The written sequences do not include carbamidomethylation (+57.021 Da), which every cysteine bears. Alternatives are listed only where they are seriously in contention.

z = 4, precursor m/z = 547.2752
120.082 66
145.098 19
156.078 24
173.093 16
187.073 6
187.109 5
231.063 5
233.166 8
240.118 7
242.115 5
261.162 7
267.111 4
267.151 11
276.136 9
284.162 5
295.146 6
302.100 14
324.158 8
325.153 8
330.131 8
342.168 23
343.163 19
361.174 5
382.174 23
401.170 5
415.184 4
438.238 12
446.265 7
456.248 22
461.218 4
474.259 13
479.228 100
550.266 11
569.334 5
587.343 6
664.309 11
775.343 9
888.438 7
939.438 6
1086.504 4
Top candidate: TASTIIADDVIFFQNAPPEH, probability 99%
Chemical formula: C99H148N24O32; Precursor mass error: +1.2 ppm; Explained intensity: 90%; Protein's organism: Trichoplusia ni; Neutral mass: 2185.072 Da; Stretches of unproven order: T1-A2, S3-T4, A7-D9, V10-I11, F13-Q14, P18-E19
Peak labels:
120.082 66 F immonium
145.098 19 a2
156.078 24 y1
173.093 16 b2
187.073 6 internal AD
187.109 5 ?
231.063 5 internal DD
233.166 8 internal IF-CO
240.118 7 y4 2+
242.115 5 b3-H2O
261.162 7 internal IF
267.111 4 y2-H2O
267.151 11 internal FF-CO
276.136 9 internal FQ
284.162 5 ?
295.146 6 internal FF
302.100 14 internal ADD
324.158 8 internal PPE
325.153 8 ?
330.131 8 internal DDV
342.168 23 ?
343.163 19 b4-H2O
361.174 5 b4
382.174 23 y3
401.170 5 internal ADDV
415.184 4 internal IADD
438.238 12 ?
446.265 7 a5
456.248 22 b5-H2O
461.218 4 y4-H2O
474.259 13 b5
479.228 100 y4
550.266 11 y5
569.334 5 b6-H2O
587.343 6 b6
664.309 11 y6
775.343 9 y7-NH3
888.438 7 b9
939.438 6 y8
1086.504 4 y9

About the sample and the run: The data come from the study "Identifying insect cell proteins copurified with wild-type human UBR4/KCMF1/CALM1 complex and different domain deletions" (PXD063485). This one is from Trichoplusia ni. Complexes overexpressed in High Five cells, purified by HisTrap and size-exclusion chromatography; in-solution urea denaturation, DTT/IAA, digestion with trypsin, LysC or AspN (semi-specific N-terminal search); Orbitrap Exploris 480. Recorded for this sample: strain: High Five cells; material: purified recombinant human UBR4/KCMF1/CALM1 complex with copurified insect proteins; extract: HisTrap affinity and size-exclusion purification. The protease used was trypsin. MS2 spectra: HCD, acquired on Orbitrap Exploris 480.